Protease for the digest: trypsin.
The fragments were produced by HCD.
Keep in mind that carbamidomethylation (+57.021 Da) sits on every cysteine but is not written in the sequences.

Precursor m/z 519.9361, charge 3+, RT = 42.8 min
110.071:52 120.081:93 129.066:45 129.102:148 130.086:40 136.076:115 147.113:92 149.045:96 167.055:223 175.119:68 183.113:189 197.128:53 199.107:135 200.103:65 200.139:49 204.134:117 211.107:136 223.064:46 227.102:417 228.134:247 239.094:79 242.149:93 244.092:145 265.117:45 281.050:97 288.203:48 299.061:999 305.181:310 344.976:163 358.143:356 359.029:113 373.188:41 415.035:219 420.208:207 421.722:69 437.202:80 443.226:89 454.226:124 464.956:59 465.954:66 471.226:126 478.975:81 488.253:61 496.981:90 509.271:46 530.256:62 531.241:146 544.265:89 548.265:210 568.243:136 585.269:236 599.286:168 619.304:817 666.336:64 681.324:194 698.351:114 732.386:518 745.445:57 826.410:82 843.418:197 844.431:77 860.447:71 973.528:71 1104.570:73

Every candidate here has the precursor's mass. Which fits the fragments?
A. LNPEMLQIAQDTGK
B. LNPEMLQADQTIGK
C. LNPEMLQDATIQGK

Candidate A. Looking at matched b and y ions, we get 15 for A, 11 for B and 11 for C.

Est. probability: 0.99
Fragment matches:
129.102	y1-H2O
130.086	y1-NH3
147.113	y1
199.107	int. PE-CO
200.103	int. AQ
200.139	a2
204.134	y2
211.107	b2-NH3
227.102	int. PE
228.134	b2
242.149	int. LQ
244.092	int. QD
305.181	y3
358.143	int. PEM
373.188	int. MLQ
420.208	y4
421.722	y8-H2O²⁺
437.202	b4-NH3
454.226	b4
471.226	int. PEML
530.256	y5-H2O
531.241	y5-NH3
548.265	y5
568.243	b5-NH3
585.269	b5
599.286	int. PEMLQ
619.304	y6
681.324	b6-NH3
698.351	b6
732.386	y7
826.410	b7
843.418	y8-NH3
860.447	y8
973.528	y9
1104.570	y10